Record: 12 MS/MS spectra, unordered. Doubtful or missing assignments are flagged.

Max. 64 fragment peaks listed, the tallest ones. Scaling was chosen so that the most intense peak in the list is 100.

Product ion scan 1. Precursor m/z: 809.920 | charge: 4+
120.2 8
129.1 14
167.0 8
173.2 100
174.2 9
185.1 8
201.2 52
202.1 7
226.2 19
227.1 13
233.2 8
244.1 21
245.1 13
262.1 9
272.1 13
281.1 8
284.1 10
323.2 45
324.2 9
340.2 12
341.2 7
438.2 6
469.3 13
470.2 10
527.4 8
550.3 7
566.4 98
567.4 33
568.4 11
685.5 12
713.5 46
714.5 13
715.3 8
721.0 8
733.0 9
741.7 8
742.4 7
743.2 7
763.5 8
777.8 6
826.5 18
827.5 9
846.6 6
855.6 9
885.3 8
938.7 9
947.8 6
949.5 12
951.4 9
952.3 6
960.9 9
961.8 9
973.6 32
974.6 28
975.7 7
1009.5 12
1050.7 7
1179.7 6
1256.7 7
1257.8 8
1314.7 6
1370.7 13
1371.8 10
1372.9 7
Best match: no reliable match

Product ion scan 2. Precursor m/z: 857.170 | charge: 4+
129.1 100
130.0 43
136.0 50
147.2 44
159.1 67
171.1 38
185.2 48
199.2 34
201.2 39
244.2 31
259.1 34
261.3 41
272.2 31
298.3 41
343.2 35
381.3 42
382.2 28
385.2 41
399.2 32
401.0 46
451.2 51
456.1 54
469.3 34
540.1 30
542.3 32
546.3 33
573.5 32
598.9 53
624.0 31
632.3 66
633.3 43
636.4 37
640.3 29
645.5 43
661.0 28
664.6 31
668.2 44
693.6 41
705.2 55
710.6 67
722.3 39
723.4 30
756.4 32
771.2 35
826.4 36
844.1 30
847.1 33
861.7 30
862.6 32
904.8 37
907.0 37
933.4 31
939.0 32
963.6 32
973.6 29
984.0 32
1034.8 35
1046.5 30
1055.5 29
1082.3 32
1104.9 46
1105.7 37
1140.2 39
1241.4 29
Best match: unknown

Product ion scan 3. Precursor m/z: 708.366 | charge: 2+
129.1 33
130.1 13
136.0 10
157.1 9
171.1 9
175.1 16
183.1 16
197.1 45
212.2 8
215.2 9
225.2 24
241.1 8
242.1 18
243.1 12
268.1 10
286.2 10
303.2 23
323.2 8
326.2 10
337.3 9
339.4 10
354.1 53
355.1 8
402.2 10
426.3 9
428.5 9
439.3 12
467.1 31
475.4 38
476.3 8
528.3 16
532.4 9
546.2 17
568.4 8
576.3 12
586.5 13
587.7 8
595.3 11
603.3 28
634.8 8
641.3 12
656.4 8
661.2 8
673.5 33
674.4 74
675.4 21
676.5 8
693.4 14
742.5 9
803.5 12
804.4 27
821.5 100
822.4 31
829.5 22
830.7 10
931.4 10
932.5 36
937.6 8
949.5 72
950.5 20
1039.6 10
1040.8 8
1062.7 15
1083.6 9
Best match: [Ammonia-loss]-QIEIQFAQGDRK
ID confidence: 0.99
Next best: none
Mods: ammonia loss on the N-terminus; Protein match: Serine/arginine-rich splicing factor 10 (Srsf10, Q9R0U0)
Annotation:
303.2,y2
603.3,y5
674.4,y6
821.5,y7
949.5,y8
1062.7,y9
225.2,b2
354.1,b3
595.3,b5
742.5,b6
129.1,y1-H2O
286.2,y2-NH3
656.4,y6-H2O
804.4,y7-NH3
197.1,a2
326.2,a3
439.3,a4
475.4,y4 or y8++
355.1,b3 13C
675.4,y6 13C
822.4,y7 13C
950.5,y8 13C

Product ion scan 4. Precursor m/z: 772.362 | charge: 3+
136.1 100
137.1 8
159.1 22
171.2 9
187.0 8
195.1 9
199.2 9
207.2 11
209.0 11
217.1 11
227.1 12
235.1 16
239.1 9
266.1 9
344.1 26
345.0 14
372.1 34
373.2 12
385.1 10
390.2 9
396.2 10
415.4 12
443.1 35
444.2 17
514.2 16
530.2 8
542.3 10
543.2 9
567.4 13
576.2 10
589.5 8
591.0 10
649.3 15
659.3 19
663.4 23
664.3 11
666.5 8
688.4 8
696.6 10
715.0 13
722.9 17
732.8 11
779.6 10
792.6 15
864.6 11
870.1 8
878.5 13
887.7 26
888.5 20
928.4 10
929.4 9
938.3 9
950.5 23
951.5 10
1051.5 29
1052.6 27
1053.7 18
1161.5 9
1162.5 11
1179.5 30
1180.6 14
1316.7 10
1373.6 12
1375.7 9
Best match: [Ammonia-loss]-QPYAVSELAGHQTSAESWGTGR
ID confidence: 0.99
Next best: none
Mods: ammonia loss on the N-terminus; Protein match: Large ribosomal subunit protein uL4 (Rpl4, Q9D8E6)
Annotation:
390.2,y4
576.2,y5
663.4,y6
950.5,y9
1051.5,y10
1179.5,y11
1316.7,y12
1373.6,y13
722.9,y14++
779.6,y15++
887.7,y17++
209.0,b2
372.1,b3
443.1,b4
542.3,b5
344.1,a3
136.1,Y immonium
159.1,W immonium
373.2,b3 13C
664.3,y6 13C
951.5,y9 13C
1180.6,y11 13C

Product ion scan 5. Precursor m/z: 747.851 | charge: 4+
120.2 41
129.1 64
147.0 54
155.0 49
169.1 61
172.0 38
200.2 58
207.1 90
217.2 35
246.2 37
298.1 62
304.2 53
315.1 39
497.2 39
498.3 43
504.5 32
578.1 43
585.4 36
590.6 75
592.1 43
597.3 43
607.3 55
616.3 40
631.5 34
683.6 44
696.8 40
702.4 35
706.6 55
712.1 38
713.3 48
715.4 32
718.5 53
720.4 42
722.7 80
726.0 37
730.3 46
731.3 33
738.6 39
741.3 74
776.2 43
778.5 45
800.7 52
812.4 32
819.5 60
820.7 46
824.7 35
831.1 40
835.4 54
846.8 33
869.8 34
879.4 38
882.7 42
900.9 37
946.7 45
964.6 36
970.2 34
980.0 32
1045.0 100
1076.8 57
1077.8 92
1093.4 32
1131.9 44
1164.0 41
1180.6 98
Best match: QADLSFSSPVEM[Oxidation]KNEKSEEEQSSASVK isolated at M+1
ID confidence: 0.98
Next best: none
Mods: oxidation on M12; Protein match: Heterogeneous nuclear ribonucleoproteins C1/C2 (Hnrnpc, Q9Z204)
Annotation:
147.0,y1
246.2,y2
706.6,y7
835.4,y8
964.6,y9
1093.4,y10
1180.6,y11
1076.8,y19++
1164.0,y21++
200.2,b2
315.1,b3
129.1,y1-H2O
172.0,a2
120.2,F immonium

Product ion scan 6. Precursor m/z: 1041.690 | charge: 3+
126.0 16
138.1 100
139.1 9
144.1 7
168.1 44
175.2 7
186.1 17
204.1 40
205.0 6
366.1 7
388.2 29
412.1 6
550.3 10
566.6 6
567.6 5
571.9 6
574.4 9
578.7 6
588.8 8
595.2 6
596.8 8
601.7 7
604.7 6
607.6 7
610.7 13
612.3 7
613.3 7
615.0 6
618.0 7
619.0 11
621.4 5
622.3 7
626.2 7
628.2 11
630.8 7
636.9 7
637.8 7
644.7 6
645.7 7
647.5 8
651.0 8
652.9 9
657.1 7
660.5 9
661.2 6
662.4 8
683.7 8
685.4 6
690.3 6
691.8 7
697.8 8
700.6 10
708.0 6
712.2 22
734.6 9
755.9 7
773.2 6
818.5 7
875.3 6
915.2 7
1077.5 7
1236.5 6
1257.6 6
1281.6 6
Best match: none found

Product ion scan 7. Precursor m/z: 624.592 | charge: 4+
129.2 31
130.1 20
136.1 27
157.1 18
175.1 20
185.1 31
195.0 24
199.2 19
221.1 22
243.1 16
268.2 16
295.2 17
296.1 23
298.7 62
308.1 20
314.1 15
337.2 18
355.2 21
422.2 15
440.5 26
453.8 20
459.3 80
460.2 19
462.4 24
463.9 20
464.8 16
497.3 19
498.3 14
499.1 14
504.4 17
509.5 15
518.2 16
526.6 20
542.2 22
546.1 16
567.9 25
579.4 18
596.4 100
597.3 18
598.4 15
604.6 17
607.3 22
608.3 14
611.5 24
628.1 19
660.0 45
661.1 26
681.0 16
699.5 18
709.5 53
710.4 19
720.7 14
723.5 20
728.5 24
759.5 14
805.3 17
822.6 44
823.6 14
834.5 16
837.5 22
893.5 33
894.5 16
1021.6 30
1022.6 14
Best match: [Ammonia-loss]-QTTSNLGHLNKPSIQALIHGLNR
ID confidence: 0.99
Next best: none
Mods: ammonia loss on the N-terminus; Protein match: 26S proteasome non-ATPase regulatory subunit 14 (Psmd14, O35593)
Annotation:
175.1,y1
459.3,y4
596.4,y5
298.7,y5++
709.5,y6
822.6,y7
893.5,y8
1021.6,y9
567.9,y10++
611.5,y11++
660.0,y12++
314.1,b3
157.1,y1-H2O
579.4,y5-NH3
296.1,b3-H2O
185.1,a2
837.5,b16++ or y15++
460.2,y4 13C
597.3,y5 13C
710.4,y6 13C
823.6,y7 13C
894.5,y8 13C
1022.6,y9 13C

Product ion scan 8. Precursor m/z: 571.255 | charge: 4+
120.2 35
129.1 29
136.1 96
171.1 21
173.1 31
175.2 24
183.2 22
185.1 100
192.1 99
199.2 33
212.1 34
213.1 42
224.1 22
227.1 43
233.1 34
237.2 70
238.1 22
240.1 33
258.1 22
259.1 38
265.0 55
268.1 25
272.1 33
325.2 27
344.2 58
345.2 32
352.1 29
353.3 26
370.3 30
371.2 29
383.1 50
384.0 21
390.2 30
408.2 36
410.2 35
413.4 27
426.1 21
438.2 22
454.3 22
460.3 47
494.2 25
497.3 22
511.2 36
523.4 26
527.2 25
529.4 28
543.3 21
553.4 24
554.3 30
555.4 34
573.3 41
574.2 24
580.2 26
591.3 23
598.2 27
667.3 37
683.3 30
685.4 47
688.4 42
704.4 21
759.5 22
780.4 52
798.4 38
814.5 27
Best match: unknown

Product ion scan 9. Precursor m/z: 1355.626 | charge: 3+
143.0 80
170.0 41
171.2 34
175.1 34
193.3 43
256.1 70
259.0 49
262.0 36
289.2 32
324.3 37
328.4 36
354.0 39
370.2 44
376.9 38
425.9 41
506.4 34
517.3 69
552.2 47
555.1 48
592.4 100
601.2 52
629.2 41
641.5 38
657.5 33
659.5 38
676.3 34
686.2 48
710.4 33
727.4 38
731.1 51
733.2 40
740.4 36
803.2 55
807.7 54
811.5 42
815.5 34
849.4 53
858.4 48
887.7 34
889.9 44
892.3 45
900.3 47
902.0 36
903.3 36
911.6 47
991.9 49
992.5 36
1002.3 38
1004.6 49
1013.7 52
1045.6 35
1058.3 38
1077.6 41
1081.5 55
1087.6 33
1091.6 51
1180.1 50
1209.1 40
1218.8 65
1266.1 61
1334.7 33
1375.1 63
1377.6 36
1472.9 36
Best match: unidentified

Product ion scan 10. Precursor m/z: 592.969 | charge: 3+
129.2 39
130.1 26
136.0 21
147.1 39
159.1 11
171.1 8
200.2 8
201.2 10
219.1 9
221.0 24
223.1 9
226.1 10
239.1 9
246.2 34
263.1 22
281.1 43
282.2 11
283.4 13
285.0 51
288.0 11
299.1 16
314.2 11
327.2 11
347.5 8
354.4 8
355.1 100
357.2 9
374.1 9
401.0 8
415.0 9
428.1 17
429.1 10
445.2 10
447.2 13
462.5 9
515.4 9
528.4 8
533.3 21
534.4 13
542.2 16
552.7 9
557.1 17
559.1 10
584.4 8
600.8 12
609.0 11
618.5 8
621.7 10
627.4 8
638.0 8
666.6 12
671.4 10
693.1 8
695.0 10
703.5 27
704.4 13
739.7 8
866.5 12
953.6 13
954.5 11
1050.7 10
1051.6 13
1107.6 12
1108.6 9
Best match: [Acetyl]-THFNKGPSYGLSAEVK
ID confidence: 0.99
Next best: none
Mods: acetylation on the N-terminus; Protein match: Calponin-3 (Cnn3, Q9DAW9)
Annotation:
147.1,y1
246.2,y2
533.3,y5
703.5,y7
866.5,y8
953.6,y9
1050.7,y10
1107.6,y11
618.5,y12++
281.1,b2
542.2,b4
129.2,y1-H2O
263.1,b2-H2O
447.2,b8-H2O++
693.1,b13-H2O++
666.6,b12++ or y13-H2O++
136.0,Y immonium
704.4,y7 13C
1108.6,y11 13C

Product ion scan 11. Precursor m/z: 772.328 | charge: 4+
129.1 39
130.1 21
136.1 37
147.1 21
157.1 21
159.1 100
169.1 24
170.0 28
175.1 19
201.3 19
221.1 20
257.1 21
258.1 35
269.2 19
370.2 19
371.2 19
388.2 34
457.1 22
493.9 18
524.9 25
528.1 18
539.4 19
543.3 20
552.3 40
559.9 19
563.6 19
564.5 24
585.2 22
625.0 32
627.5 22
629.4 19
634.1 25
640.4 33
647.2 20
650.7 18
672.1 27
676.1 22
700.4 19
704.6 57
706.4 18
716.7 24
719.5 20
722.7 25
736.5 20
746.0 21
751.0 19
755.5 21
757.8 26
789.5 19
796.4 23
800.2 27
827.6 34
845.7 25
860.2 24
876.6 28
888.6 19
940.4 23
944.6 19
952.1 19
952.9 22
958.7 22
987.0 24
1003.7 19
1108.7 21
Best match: unassigned

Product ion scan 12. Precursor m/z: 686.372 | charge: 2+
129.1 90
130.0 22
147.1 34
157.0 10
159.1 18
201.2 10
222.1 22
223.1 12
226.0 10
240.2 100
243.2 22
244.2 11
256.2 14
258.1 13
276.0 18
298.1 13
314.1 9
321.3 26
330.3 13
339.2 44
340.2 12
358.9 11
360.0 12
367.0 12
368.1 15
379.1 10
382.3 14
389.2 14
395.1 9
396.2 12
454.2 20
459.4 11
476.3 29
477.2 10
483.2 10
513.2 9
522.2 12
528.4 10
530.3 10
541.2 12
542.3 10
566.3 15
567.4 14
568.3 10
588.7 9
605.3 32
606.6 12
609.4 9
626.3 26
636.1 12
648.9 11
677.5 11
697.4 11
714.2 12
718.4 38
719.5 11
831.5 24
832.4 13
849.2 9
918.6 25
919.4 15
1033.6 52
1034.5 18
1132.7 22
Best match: [Ammonia-loss]-QKVDSLLESLEK
ID confidence: 0.99
Next best: none
Mods: ammonia loss on the N-terminus; Protein match: Heterogeneous nuclear ribonucleoproteins C1/C2 (Hnrnpc, Q9Z204)
Annotation:
147.1,y1
276.0,y2
389.2,y3
476.3,y4
605.3,y5
718.4,y6
831.5,y7
918.6,y8
1033.6,y9
1132.7,y10
240.2,b2
339.2,b3
454.2,b4
541.2,b5
129.1,y1-H2O
222.1,b2-H2O
321.3,b3-H2O
513.2,a5
626.3,a6
677.5,p-H2O++
477.2,y4 13C
719.5,y6 13C
832.4,y7 13C
919.4,y8 13C
1034.5,y9 13C

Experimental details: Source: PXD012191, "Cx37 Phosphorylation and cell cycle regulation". Sample source (organism): Mus musculus. Tandem mass spectra were obtained on Orbitrap Fusion Lumos. Fragment masses are of low resolution, good to about 0.5 m/z.